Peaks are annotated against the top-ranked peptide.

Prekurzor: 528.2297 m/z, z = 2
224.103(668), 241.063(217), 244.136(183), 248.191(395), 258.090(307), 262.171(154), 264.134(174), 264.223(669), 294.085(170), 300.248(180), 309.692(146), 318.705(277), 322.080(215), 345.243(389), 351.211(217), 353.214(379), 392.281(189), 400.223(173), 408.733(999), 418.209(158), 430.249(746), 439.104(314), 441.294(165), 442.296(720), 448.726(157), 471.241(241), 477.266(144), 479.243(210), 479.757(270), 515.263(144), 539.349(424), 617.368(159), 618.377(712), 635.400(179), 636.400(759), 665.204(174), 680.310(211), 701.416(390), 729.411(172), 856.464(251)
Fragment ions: y2 +PK(+4) at 248.191; y3 +P at 345.243; y4 +P at 442.296; y5 +P at 539.349; y6 +P at 636.400; y6(2+) at 318.705; y7-H3PO4(2+) at 353.214; b3-H3PO4 at 322.080; p-H3PO4(2+) at 479.243
Shortlist: {"T(ph)AS(ph)PPPPPK(+4)": "99%"}
Mods: phosphorylation on T1, phosphorylation on S3 and a SILAC label on K9; Formula: C41H64[2H]4N10O18P2; Calculated monoisotopic mass: 1054.4439 Da; Precursor mass error: +0.9 ppm; Share of listed intensity explained: 29%; Backbone bonds with an ion: 5 of 8

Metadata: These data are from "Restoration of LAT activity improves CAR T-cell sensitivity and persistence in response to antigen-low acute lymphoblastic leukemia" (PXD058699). Taxon: Homo sapiens. The proteins were cleaved with trypsin. Data were collected with HCD fragmentation on Q Exactive HF-X.